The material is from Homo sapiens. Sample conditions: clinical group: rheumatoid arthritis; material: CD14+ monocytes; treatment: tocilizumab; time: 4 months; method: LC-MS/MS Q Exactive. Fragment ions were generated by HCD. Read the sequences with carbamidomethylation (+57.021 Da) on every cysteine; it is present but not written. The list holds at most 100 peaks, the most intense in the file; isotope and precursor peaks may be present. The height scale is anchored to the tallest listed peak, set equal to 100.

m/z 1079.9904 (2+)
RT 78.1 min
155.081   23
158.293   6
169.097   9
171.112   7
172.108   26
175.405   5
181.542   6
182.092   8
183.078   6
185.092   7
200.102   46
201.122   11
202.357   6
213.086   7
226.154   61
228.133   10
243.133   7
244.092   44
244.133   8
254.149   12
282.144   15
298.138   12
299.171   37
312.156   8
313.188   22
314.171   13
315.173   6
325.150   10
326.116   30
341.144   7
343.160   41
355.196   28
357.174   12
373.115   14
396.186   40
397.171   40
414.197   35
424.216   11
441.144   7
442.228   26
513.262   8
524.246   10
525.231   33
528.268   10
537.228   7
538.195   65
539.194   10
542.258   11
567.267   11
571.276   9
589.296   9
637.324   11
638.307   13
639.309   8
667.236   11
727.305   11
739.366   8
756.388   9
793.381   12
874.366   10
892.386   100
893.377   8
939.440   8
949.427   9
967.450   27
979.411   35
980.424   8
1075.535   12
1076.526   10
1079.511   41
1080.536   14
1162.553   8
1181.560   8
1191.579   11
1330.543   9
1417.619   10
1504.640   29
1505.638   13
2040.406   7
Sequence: QAVDQISSGFFSPKEPDCF
Probability: 0.99
Elemental formula: C96H139N23O32S; Precursor error: -0.7 ppm; Source protein: Glycogen phosphorylase, brain form (PYGB, P11216); Position in protein: 741-759; Protein's organism: Homo sapiens; Observed mass: 2157.966 Da; Order taken from the database: Q1-A2, S8-F11, P13-K14, C18-F19
Fragment assignments: y7 892.386, y4 538.195, internal PK 226.154, b2 200.102, internal DQ 244.092, internal VDQ 343.160, b4-H2O 396.186, b4-NH3 397.171, b3 299.171, b4 414.197, y8 979.411, b5-NH3 525.231, y2 326.116, y13 1504.640, internal PKE 355.196, a2 172.108, internal SPKE 442.228, internal SPK 313.188, b3-NH3 282.144, internal PDC 373.115, b6-NH3 638.307, y13 13C 1505.638, internal DQI 357.174, b5 542.258, internal IS 201.122, b6-H2O 637.324, internal PKEPDC 727.305, y5 667.236, y12 1417.619, y4 13C 539.194, y7-H2O 874.366, b5-H2O 524.246, b11-H2O 1162.553, b6-NH3 13C 639.309, b2-H2O 182.092, y3 441.144, internal PD 213.086, internal AV 171.112, internal SP 185.092, b2-NH3 183.078